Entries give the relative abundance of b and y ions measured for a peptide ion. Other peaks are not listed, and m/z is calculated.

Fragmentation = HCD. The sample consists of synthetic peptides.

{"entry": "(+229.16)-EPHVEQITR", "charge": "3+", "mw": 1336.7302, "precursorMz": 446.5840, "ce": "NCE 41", "MZ": [882.479, 745.420, 692.393, 646.352, 593.324, 517.309, 475.251, 456.266, 441.743, 411.221, 389.251, 359.213, 346.700, 297.166, 276.167, 175.119], "intensity": [3, 24, 1, 42, 32, 23, 2, 74, 5, 6, 11, 100, 4, 36, 12, 33], "annotation": ["y7", "y6", "b4", "y5", "b3", "y4", "b6++", "b2", "y7++", "b5++", "y3", "b1", "b4++", "b3++", "y2", "y1"]}

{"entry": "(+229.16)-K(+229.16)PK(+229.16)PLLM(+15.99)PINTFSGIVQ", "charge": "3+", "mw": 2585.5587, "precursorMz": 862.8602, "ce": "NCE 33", "MZ": [1511.995, 1364.960, 1251.876, 1220.752, 1171.218, 1114.676, 1086.165, 1042.649, 1041.739, 969.115, 918.591, 861.570, 805.028, 756.501, 682.983, 626.441, 587.428, 521.373, 503.282, 416.250, 294.218, 246.145, 147.076], "intensity": [4, 4, 2, 7, 29, 87, 16, 16, 5, 26, 27, 41, 3, 71, 23, 9, 29, 9, 2, 3, 3, 100, 95], "annotation": ["b7", "b6", "b5", "b16++", "b15++", "b14++", "b13++", "b12++", "b3", "b11++", "b10++", "b9++", "b8++", "b7++", "b6++", "b5++", "b1", "b3++", "y5", "y4", "b1++", "y2", "y1"]}

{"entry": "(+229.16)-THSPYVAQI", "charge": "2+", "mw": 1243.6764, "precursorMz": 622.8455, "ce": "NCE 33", "MZ": [1113.589, 985.530, 914.493, 815.425, 690.382, 652.362, 557.298, 555.309, 493.269, 468.277, 457.750, 408.216, 331.198, 326.684, 260.160, 132.102], "intensity": [1, 24, 25, 24, 2, 1, 17, 36, 51, 13, 73, 100, 6, 6, 12, 1], "annotation": ["b8", "b7", "b6", "b5", "y6", "b4", "b8++", "b3", "b7++", "b2", "b6++", "b5++", "y3", "b4++", "y2", "y1"]}

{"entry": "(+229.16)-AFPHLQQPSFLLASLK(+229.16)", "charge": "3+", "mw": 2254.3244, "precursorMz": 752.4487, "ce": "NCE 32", "MZ": [1332.809, 1204.750, 1107.698, 1051.589, 1020.665, 923.530, 873.597, 840.477, 804.959, 795.471, 760.513, 748.417, 691.875, 682.387, 647.429, 618.340, 602.879, 576.392, 574.824, 545.328, 526.298, 489.360, 462.269, 448.276, 398.239, 376.276, 341.697, 301.207], "intensity": [6, 63, 7, 36, 12, 23, 25, 6, 14, 24, 61, 46, 24, 31, 87, 16, 5, 59, 5, 4, 100, 27, 55, 38, 26, 65, 47, 6], "annotation": ["y10", "y9", "y8", "b7", "y7", "b6", "y6", "b13++", "b12++", "b5", "y5", "b11++", "b10++", "b4", "y4", "b9++", "y9++", "y3", "b8++", "b3", "b7++", "y2", "b6++", "b2", "b5++", "y1", "b4++", "b1"]}

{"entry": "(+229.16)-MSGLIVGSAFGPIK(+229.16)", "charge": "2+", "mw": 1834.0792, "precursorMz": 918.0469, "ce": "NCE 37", "MZ": [1474.883, 1459.818, 1387.851, 1330.830, 1249.681, 1217.745, 1192.660, 1104.661, 1045.591, 1005.593, 974.554, 948.572, 887.522, 861.540, 830.501, 790.502, 731.432, 643.434, 618.348, 586.413, 505.264, 448.243, 376.276, 361.211], "intensity": [6, 4, 3, 2, 10, 9, 10, 24, 12, 35, 15, 11, 13, 13, 34, 29, 74, 65, 100, 47, 48, 23, 94, 42], "annotation": ["y13", "b13", "y12", "y11", "b11", "y10", "b10", "y9", "b9", "y8", "b8", "y7", "b7", "y6", "b6", "y5", "b5", "y4", "b4", "y3", "b3", "b2", "y1", "b1"]}

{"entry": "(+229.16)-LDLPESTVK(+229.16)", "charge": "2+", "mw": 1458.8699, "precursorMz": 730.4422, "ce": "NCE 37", "MZ": [1117.630, 1084.609, 1002.603, 985.540, 889.519, 884.493, 797.461, 792.466, 668.418, 663.424, 576.392, 571.365, 475.344, 458.281, 376.276, 343.254], "intensity": [7, 3, 17, 5, 43, 5, 8, 4, 3, 15, 7, 25, 11, 100, 27, 12], "annotation": ["y8", "b8", "y7", "b7", "y6", "b6", "b5", "y5", "b4", "y4", "y3", "b3", "y2", "b2", "y1", "b1"]}